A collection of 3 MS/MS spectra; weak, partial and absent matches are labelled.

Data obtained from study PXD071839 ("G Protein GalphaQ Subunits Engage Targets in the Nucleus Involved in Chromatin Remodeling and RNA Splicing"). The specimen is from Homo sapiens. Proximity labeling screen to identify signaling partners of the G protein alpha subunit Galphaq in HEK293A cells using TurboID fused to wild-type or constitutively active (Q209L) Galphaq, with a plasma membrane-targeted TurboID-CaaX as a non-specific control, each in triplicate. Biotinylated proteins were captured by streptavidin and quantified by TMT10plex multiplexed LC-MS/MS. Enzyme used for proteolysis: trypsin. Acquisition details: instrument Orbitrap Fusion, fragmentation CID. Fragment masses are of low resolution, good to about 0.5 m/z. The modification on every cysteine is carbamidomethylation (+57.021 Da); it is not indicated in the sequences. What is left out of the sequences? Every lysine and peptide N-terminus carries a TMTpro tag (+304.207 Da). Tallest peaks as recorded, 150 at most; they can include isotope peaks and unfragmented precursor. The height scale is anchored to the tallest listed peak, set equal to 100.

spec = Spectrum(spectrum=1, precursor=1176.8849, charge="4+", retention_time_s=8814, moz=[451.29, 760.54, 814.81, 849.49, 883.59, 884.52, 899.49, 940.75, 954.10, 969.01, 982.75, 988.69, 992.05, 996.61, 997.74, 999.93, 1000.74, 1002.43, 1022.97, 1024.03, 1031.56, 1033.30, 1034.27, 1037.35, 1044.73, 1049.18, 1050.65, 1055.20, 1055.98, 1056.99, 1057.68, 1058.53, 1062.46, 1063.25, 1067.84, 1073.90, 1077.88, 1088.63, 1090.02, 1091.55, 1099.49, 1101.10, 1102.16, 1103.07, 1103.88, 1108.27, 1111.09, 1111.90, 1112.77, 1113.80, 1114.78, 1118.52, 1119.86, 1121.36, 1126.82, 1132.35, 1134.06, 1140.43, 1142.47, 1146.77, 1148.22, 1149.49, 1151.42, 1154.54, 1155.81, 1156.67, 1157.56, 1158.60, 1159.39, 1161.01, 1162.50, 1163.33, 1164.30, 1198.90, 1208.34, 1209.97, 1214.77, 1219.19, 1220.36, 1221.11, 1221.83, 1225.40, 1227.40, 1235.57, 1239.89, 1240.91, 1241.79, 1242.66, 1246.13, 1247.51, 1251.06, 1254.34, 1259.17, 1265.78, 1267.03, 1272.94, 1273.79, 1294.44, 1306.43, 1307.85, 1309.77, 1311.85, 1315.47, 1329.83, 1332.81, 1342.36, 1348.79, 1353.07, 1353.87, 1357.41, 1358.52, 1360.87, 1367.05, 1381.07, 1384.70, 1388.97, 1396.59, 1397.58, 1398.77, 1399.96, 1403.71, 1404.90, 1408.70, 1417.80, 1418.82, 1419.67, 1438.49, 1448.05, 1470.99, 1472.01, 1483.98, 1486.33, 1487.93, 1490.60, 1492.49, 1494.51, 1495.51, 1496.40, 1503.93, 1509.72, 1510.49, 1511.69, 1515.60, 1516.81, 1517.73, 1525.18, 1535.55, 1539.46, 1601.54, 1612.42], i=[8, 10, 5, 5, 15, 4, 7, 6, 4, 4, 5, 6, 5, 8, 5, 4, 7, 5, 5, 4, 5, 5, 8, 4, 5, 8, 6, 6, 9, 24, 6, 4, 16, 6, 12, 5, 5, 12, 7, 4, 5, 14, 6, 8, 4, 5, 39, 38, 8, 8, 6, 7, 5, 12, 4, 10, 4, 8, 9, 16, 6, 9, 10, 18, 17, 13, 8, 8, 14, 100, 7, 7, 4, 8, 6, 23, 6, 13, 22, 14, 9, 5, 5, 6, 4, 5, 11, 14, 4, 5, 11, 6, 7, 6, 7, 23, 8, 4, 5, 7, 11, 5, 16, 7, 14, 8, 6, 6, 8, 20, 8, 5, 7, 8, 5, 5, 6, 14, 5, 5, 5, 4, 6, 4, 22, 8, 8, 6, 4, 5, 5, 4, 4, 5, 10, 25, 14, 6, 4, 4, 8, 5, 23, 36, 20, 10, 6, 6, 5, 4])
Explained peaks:
ion	m/z
y1	451.29
y2	883.59
y4	1067.84
y5	1198.90
y6	1311.85
b4	760.54
b6	988.69
b13²⁺	1056.99
b16²⁺	1251.06
b17²⁺	1332.81
b18²⁺	1397.58
y2 M+1	884.52
Putative peptide: QVLDN(deam)LTM(ox)EKSDLEMQYETLQEELMALKK (70%); Q(deam)VLDNLTM(ox)EKSDLEMQYETLQEELMALKK (5%)
Precursor neutral mass: 4703.510 Da

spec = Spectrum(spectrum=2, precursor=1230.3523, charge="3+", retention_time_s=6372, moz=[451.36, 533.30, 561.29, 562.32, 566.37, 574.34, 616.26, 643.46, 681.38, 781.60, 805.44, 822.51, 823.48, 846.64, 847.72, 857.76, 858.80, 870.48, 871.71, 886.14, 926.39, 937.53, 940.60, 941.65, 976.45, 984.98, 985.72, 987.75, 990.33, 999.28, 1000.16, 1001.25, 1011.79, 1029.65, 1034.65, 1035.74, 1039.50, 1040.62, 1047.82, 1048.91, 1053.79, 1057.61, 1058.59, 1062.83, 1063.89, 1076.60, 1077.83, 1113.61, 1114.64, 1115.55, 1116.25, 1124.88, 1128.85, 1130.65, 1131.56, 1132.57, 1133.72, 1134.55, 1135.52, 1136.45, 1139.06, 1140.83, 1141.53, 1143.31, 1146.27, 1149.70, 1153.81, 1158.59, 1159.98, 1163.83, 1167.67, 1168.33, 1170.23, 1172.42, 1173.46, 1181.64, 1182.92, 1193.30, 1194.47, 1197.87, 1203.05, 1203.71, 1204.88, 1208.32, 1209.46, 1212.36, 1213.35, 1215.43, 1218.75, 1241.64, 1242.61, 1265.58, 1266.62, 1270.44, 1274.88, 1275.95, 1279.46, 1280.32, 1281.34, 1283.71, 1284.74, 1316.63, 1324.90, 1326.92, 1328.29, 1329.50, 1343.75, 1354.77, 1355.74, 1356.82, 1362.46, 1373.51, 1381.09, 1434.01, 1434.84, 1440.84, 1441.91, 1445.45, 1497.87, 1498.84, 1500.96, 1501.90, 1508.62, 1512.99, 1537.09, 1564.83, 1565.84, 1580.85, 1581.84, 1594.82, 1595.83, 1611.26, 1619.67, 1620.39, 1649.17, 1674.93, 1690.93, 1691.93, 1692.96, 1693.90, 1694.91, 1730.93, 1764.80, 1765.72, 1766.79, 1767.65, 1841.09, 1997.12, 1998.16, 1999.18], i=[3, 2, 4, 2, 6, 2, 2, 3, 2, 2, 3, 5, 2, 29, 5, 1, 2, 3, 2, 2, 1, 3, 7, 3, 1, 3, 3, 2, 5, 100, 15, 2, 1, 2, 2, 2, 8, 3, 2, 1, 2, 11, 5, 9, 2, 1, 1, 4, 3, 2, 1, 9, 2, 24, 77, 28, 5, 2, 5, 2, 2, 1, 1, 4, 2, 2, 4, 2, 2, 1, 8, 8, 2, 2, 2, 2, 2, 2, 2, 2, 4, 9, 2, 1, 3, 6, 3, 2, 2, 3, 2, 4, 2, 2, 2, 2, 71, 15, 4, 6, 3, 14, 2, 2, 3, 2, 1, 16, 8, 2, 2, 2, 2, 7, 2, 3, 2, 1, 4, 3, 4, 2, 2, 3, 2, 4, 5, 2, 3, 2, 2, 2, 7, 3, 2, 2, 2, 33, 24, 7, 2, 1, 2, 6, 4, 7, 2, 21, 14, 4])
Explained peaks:
ion	m/z
y1	451.36
y2	566.37
y4	822.51
y5	937.53
y6	1034.65
y7	1131.56
y10	1440.84
y12	1594.82
y13	1691.93
y13²⁺	846.64
y14²⁺	1062.83
y16²⁺	1167.67
y19²⁺	1316.63
y24²⁺	1537.09
b8	1057.61
b10	1283.71
b11	1354.77
b13	1564.83
b14	1997.12
b14²⁺	999.28
b17²⁺	1124.88
b20²⁺	1279.46
y4-NH3	805.44
y7-H2O	1113.61
b8-H2O	1039.50
y4 M+1	823.48
y6 M+1	1035.74
b8-H2O M+1	1040.62
b8 M+1	1058.59
y7 M+1	1132.57
b10 M+1	1284.74
b11 M+1	1355.74
y10 M+1	1441.91
b13 M+1	1565.84
y12 M+1	1595.83
y13 M+1	1692.96
b14 M+1	1998.16
Putative peptide: SHSGPSSLPEAPLKPPGPLVPPDQQDK selected as M+1 (99%)
Elemental formula: C147[13C]21H270N36[15N]6O49
Cleavages seen: 14 of 26
Precursor neutral mass: 3688.035 Da (M+1 peak)
Order not fixed by the main ion series: S1-S3, G4-L8, P9-E10, P12-L13, P16-G17, P18-V20

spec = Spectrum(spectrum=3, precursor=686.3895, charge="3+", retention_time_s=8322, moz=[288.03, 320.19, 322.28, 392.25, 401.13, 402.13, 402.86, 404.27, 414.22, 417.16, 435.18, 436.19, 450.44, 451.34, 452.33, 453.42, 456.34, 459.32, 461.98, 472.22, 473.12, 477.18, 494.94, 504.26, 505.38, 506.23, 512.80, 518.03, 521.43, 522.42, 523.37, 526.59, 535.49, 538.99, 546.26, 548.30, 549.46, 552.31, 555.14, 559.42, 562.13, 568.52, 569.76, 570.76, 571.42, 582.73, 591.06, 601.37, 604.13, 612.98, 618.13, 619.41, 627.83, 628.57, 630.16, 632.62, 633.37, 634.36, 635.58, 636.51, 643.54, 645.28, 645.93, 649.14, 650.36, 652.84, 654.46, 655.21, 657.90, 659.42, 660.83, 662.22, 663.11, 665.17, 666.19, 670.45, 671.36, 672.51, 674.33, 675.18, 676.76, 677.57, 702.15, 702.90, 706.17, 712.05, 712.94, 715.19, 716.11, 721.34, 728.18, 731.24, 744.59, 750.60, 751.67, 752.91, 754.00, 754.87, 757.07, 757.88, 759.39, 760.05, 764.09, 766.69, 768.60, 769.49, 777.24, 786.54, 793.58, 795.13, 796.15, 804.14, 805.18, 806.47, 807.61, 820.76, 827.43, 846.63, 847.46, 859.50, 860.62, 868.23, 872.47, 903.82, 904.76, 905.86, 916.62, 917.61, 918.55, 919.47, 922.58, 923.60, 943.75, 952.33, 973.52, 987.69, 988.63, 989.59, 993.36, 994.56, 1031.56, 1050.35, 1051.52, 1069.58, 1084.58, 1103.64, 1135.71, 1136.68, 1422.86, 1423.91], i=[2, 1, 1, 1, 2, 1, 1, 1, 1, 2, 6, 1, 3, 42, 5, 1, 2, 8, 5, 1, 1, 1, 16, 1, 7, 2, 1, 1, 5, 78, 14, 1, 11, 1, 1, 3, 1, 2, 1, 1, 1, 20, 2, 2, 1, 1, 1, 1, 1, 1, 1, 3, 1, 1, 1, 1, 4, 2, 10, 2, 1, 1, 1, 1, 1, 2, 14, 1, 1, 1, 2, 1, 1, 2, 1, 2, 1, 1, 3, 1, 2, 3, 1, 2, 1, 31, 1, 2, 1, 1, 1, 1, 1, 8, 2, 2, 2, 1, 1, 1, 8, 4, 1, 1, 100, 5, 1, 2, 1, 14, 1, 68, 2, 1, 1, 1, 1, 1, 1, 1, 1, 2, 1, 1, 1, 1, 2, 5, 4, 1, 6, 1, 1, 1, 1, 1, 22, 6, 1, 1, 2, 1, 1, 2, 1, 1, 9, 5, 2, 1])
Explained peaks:
ion	m/z
y1	451.34
y2	522.42
y3	635.58
y4	750.60
y6	922.58
y6²⁺	461.98
y7²⁺	535.49
b6	917.61
b6²⁺	459.32
b7	988.63
b7²⁺	494.94
b8	1135.71
b8²⁺	568.52
b10²⁺	654.46
b11	1422.86
b11²⁺	712.05
b12²⁺	768.60
b13²⁺	804.14
b11-H2O²⁺	702.90
b12-H2O²⁺	759.39
b13-H2O²⁺	795.13
y1 M+1	452.33
y2 M+1	523.37
y3 M+1	636.51
y4 M+1	751.67
b6 M+1	918.55
y6 M+1	923.60
b7 M+1	989.59
b8 M+1	1136.68
b11 M+1	1423.91
Putative peptide: SLPSDLAFN(deam)GDLAK (95%)
Elemental formula: C80[13C]14H151N17[15N]4O29
Precursor mass error: +6.3 ppm
Cleavages seen: 7 of 13
Precursor neutral mass: 2056.147 Da
Order not fixed by the main ion series: S1-L6, N9-G10